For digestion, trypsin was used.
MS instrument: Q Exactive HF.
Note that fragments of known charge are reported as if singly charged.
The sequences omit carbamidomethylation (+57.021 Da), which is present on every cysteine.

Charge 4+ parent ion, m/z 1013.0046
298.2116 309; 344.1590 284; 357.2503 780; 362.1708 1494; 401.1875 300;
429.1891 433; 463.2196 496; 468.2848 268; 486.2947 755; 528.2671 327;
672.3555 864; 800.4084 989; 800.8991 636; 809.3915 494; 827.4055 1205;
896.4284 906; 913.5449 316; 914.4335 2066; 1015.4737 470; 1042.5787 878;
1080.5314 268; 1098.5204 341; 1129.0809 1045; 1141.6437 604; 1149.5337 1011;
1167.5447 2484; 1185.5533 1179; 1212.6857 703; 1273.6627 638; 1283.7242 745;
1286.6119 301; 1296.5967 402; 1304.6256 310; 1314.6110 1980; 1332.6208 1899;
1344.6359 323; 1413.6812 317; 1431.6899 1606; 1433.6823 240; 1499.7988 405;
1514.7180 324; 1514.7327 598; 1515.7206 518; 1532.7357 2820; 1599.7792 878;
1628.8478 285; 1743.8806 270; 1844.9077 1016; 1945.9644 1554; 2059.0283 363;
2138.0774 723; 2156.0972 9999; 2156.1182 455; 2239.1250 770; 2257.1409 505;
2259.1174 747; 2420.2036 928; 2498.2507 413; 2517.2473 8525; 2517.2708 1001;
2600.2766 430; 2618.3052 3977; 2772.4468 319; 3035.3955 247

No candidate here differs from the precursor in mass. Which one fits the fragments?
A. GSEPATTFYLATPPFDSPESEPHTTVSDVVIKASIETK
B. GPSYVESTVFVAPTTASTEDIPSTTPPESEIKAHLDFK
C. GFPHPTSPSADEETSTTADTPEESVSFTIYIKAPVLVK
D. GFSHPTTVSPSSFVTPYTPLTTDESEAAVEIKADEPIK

D (GFSHPTTVSPSSFVTPYTPLTTDESEAAVEIKADEPIK). How many b and y ions does each candidate match? 1 for A, 1 for B, 0 for C and 28 for D.

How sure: very high
Marked peaks: 2156.10: y20 | 2618.31: y24 | 1532.74: b15 | 1167.54: b12-H2O | 914.43: b9 | 1314.61: b13-H2O | 1332.62: b13 | 1431.69: b14 | 1945.96: y18 | 362.17: TPY internal | 827.41: b8 | 1185.55: b12 | 1129.08: y21++ | 1844.91: y17 | 2517.27: y23 | 2420.20: y22 | 896.43: b9-H2O | 1042.58: y9 | 672.36: y6 | 357.25: y3 | 2239.13: y21-H2O | 486.29: y4 | 1283.72: y12 | 2138.08: y20-H2O | 1212.69: y11 | 1141.64: y10 | 1514.73: b15-H2O | 2257.14: y21 | 463.22: TPYT internal | 809.39: b8-H2O | 429.19: b4 | 2600.28: y24-H2O | 1499.80: y14 | 2059.03: y19 | 1098.52: b11 | 528.27: PLTTD internal | 1413.68: b14-H2O | 913.54: y8 | 1304.63: a13 | 1628.85: y15 | 344.16: TPY-H2O internal | 1743.88: y16 | 468.28: y4-H2O